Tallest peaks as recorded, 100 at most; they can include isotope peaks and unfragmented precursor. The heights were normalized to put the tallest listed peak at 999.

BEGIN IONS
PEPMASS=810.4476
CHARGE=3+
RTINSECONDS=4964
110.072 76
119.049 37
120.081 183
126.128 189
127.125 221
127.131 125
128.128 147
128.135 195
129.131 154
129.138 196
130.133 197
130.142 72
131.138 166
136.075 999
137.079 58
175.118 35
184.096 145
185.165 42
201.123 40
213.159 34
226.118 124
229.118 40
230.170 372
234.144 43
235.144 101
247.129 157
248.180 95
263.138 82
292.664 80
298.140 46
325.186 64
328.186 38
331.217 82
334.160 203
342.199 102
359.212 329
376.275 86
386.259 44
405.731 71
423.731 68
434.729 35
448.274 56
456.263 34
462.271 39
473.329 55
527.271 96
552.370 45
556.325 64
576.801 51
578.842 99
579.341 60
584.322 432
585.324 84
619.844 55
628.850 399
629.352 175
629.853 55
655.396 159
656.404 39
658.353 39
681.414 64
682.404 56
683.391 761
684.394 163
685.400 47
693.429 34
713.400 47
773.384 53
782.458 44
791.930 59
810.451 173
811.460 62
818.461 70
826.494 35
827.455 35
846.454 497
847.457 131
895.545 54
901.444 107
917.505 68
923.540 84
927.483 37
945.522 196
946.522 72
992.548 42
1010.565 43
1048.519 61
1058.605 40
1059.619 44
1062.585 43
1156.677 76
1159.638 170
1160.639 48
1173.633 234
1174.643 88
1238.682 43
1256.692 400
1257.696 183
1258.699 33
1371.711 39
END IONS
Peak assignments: 376.28 y1, 1062.59 y6, 1159.64 y7, 1256.69 y8, 628.85 y8²⁺, 1371.71 y9, 359.21 b1, 456.26 b2, 584.32 b3, 683.39 b4, 846.45 b5, 945.52 b6, 1058.61 b7, 1173.63 b8, 1238.68 y8-H2O, 619.84 y8-H2O²⁺, 331.22 a1, 556.33 a3, 655.40 a4, 818.46 a5, 185.17 VL-CO internal, 201.12 LS internal, 213.16 VL internal, 226.12 PQ internal, 229.12 LD internal, 235.14 VY-CO internal, 263.14 VY internal, 325.19 PQV internal, 328.19 VLD internal, 136.08 imm(Y), 230.17 cleaved tag, 126.13 reporter, 127.13 reporter, 127.13 reporter, 128.13 reporter, 128.14 reporter, 129.13 reporter, 129.14 reporter, 130.13 reporter, 130.14 reporter, 131.14 reporter, 137.08 imm(Y)+i, 585.32 b3+i, 629.35 y8²⁺+i, 629.85 y8²⁺+2i, 656.40 a4+i, 684.39 b4+i, 685.40 b4+2i, 847.46 b5+i, 946.52 b6+i, 1160.64 y7+i, 1174.64 b8+i, 1257.70 y8+i, 1258.70 y8+2i
Leading candidate: (+229.16)-EPQVYVLDPPK(+100.02)EELSK(+229.16) (moderate)

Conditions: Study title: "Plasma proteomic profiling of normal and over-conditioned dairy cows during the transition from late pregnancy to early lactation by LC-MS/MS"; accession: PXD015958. Species sampled: Bos taurus. The sample: strain: Holstein; material: blood plasma. Cleavage enzyme: trypsin. Instrument of acquisition: Q Exactive Plus.